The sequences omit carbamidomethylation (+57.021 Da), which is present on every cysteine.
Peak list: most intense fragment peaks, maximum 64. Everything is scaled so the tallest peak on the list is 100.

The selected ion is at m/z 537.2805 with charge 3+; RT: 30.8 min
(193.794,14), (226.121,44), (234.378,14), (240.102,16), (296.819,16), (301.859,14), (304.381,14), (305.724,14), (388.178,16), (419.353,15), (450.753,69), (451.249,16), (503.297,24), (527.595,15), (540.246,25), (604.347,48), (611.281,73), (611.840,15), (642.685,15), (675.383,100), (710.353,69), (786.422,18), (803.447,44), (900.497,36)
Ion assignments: y(4) 503.297; y(5) 604.347; y(6) 675.383; y(7) 803.447; y(8) 900.497; y(8)++ 450.753; b(5) 540.246; b(6) 611.281; b(7) 710.353; y(7)-NH3 786.422; internal-PQ 226.121
Best candidate: SSHLDAVPQATQISR
Reliability: firm, 99%
PTMs: none; Precursor mass error: -1.4 ppm; Cleavages seen: 7 of 14; Taxon: Trichoplusia ni; Observed mass: 1608.820 Da

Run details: Sample from Trichoplusia ni. Conditions of this sample: strain: High Five cells; material: purified recombinant human UBR4/KCMF1/CALM1 complex with copurified insect proteins; extract: HisTrap affinity and size-exclusion purification. Digestion protease: trypsin. These are HCD spectra acquired on Orbitrap Exploris 480.